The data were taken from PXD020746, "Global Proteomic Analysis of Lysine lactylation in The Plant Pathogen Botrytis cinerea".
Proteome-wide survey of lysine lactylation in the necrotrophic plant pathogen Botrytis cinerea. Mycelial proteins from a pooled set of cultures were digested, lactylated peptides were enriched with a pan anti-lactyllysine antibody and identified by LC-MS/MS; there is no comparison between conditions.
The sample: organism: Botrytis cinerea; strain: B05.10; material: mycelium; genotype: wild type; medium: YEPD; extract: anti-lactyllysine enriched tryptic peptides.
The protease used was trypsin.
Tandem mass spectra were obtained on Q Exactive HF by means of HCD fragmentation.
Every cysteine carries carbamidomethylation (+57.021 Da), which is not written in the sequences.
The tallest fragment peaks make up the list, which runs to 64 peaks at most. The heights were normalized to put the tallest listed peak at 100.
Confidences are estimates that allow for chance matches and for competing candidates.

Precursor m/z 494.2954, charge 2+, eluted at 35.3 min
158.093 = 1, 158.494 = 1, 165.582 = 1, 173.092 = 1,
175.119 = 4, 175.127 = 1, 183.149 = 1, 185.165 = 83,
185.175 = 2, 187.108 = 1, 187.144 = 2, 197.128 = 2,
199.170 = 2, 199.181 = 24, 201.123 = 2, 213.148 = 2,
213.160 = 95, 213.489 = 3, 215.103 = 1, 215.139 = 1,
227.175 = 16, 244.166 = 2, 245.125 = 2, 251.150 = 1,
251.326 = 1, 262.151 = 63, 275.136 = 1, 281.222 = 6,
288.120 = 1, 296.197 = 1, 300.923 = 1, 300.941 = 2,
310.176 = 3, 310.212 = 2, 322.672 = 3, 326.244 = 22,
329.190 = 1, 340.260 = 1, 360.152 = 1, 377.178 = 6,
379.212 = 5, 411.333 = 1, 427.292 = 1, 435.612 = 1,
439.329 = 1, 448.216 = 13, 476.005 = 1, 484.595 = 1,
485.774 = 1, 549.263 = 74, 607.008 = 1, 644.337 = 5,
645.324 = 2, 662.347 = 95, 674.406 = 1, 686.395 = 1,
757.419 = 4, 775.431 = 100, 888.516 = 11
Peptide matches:
1. VLILTADSR (secure)
PTMs: none | Monoisotopic mass: 986.5760 Da | Precursor error: +0.2 ppm | Share of listed intensity explained: 93% | Bond coverage: 8 of 8 | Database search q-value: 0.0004
Ion assignments: 775.431 = y7; 662.347 = y6; 213.160 = b2; 185.165 = a2; 549.263 = y5; 262.151 = y2; 199.181 = LI-28 internal; 326.244 = b3; 227.175 = LI internal; 448.216 = y4; 888.516 = y8; 377.178 = y3; 644.337 = y6-18; 379.212 = y7-18^2; 175.119 = y1; 757.419 = y7-18; 322.672 = y6-18^2; 187.144 = LT-28 internal; 645.324 = y6-17; 245.125 = y2-17; 197.128 = LT-18 internal; 340.260 = LIL internal; 360.152 = y3-17; 215.139 = LT internal; 439.329 = b4; 411.333 = a4; 158.093 = y1-17; 275.136 = y5^2; 288.120 = TAD internal; 173.092 = TA internal